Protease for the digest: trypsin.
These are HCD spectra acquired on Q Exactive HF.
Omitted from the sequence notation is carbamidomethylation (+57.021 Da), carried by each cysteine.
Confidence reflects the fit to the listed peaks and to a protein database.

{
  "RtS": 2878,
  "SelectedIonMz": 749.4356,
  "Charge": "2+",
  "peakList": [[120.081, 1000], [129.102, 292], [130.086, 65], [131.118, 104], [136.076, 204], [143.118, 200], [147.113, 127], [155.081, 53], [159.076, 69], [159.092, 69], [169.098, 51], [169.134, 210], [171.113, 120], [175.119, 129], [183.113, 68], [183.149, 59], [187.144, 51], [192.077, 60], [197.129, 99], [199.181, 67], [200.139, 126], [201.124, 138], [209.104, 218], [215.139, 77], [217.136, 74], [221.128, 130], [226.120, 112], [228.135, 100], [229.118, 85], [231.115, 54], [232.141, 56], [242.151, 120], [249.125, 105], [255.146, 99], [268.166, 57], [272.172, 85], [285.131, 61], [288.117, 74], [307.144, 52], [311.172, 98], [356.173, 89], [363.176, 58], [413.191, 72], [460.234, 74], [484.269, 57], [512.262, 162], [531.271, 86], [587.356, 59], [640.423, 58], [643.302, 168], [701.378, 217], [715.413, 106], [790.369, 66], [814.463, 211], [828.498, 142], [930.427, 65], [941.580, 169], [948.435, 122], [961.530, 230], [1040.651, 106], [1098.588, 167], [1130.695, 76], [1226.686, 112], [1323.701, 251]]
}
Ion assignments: 175.119 y(1); 232.141 y(2); 587.356 y(5); 715.413 y(6); 828.498 y(7); 941.580 y(8); 1040.651 y(9); 171.113 b(2); 311.172 b(4)-H2O; 143.118 a(2)
Best candidate: GITGEVLLQLLEGR
Estimated confidence: 0.99
Modified residues: none
Chemical formula: C66H116N18O21
Theoretical neutral mass: 1496.8562 Da
Intensity explained: 15%
Bond coverage: 8 of 13
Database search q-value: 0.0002
Order not shown by the fragments: G1-I2, T3-E5, L10-E12
Looks chimeric with: AHFGVMFTGVNLTFFPQHFLGLAGMPR (4+, m/z 748.88): 209.104 b(2); 272.172 y(2); 356.173 b(3); 413.191 b(4); 460.234 y(4); 512.262 b(5); 531.271 y(5); 643.302 b(6); 701.378 y(7); 790.369 b(7); 814.463 y(8); 961.530 y(9); 1098.588 y(10); 1323.701 y(12)